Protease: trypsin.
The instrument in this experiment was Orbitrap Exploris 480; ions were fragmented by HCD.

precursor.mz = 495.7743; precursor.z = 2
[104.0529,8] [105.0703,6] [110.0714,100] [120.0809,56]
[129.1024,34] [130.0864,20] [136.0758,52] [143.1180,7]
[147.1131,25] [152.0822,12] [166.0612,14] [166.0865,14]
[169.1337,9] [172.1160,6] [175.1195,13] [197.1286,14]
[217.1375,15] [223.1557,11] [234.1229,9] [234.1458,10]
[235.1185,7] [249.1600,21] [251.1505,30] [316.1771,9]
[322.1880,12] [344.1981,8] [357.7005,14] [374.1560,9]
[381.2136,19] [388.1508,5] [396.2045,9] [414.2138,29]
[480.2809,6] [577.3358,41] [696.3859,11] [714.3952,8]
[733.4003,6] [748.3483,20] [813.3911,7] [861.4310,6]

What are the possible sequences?
YLHPVFSK (prob. 0.99)

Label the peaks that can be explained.
- 110.0714: imm(H)
- 120.0809: imm(F)
- 129.1024: y_1-H2O
- 130.0864: y_1-NH3
- 136.0758: imm(Y)
- 147.1131: y_1
- 169.1337: PV-CO internal
- 197.1286: PV internal
- 223.1557: LH-CO internal
- 234.1458: y_2
- 235.1185: HP internal
- 249.1600: a_2
- 251.1505: LH internal
- 344.1981: PVF internal
- 357.7005: y_6++
- 381.2136: y_3
- 396.2045: b_3-H2O
- 414.2138: b_3
- 480.2809: y_4
- 577.3358: y_5
- 696.3859: y_6-H2O
- 714.3952: y_6